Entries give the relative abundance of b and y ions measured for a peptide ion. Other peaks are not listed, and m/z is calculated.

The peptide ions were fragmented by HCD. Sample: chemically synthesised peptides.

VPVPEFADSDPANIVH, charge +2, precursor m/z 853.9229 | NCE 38
156.077	98	y1
197.128	100	b2
255.145	37	y2
296.197	11	b3
368.229	25	y3
393.250	3	b4
482.272	6	y4
522.292	2	b5
553.309	2	y5
593.280	1	y11^2+
650.362	33	y6
669.361	2	b6
706.328	2	y13^2+
740.398	1	b7
765.389	2	y7
852.421	4	y8
855.425	2	b8
942.457	1	b9
967.448	4	y9
1038.485	3	y10
1057.484	12	b10
1185.553	3	y11
1225.573	1	b12
1314.596	1	y12
1339.616	1	b13
1411.649	4	y13
1510.717	1	y14

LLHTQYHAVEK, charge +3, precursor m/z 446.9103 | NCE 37
147.113	100	y1
227.175	14	b2
276.155	80	y2
292.164	19	y5^2+
364.234	38	b3
373.695	2	y6^2+
375.224	47	y3
437.725	3	y7^2+
446.261	94	y4
447.235	25	b7^2+
465.282	8	b4
482.754	5	b8^2+
488.248	13	y8^2+
556.778	10	y9^2+
583.320	36	y5
593.341	14	b5
746.383	39	y6
756.404	17	b6
874.442	9	y7
893.463	2	b7
975.489	19	y8

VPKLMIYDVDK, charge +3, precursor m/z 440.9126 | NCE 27
147.113	9	y1
197.128	2	b2
262.140	15	y2
285.178	1	b5^2+
320.153	7	y5^2+
325.223	1	b3
341.720	1	b6^2+
361.208	18	y3
376.695	1	y6^2+
438.307	4	b4
476.235	31	y4
480.765	1	b8^2+
562.805	18	y9^2+
569.348	18	b5
587.812	1	b10^2+
611.331	100	y10^2+
639.298	49	y5
682.432	10	b6
752.383	15	y6
845.495	1	b7
883.423	18	y7
960.522	3	b8
996.507	35	y8
1124.602	3	y9

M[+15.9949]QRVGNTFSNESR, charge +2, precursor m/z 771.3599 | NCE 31
175.119	28	y1
262.151	100	y2
592.269	11	y5
697.842	20	y12^2+
840.385	8	y7
1011.449	25	y9
1037.483	8	b9
1110.517	28	y10
1280.569	28	b11
1367.601	6	b12

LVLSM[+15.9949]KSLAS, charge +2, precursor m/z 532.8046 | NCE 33
106.050	13	y1
177.087	18	y2
213.160	100	b2
290.171	1	y3
326.244	6	b3
326.670	1	y6^2+
344.707	1	b6^2+
370.186	4	y7^2+
377.203	1	y4
388.223	2	b7^2+
413.276	2	b4
426.728	13	y8^2+
444.765	1	b8^2+
476.263	13	y9^2+
480.283	1	b9^2+
505.298	12	y5
560.311	1	b5
652.333	11	y6
688.406	1	b6
739.365	32	y7
775.438	7	b7
852.450	38	y8
888.522	4	b8
951.518	3	y9
959.559	1	b9